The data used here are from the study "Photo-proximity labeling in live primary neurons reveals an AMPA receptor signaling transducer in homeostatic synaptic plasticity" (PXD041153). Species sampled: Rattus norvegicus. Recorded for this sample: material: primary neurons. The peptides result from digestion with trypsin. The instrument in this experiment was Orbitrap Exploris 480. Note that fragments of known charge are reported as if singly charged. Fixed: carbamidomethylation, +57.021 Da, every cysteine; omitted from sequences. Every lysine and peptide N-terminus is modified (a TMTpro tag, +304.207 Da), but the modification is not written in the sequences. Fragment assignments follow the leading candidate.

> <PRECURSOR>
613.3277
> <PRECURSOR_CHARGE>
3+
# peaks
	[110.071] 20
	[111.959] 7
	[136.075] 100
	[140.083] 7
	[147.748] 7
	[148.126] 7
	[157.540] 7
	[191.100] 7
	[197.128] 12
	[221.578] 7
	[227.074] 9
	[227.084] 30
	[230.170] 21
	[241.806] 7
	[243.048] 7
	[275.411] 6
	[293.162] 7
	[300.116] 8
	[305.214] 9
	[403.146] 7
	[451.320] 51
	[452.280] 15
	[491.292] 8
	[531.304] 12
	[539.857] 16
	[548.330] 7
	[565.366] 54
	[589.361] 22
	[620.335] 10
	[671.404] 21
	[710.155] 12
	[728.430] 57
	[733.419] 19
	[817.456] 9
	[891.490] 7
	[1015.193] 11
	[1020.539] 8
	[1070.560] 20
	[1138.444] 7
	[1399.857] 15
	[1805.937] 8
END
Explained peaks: [(451.320, "y1+"), (671.404, "y3+"), (452.280, "b1+"), (565.366, "b2+"), (728.430, "b3+"), (891.490, "b4+"), (1020.539, "b5+"), (136.075, "Imm-Y"), (305.214, "tag ion")]
Sequence: FLYYEM[Oxidation]GYK - 0.99
Modifications: oxidation on M6; Elemental formula: C76[13C]14H130N12[15N]4O22S; Calculated monoisotopic mass: 1836.9617 Da; Precursor mass error: -0.3 ppm; Bond coverage: 7 of 8; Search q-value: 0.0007; Stretches of unproven order: G7-Y8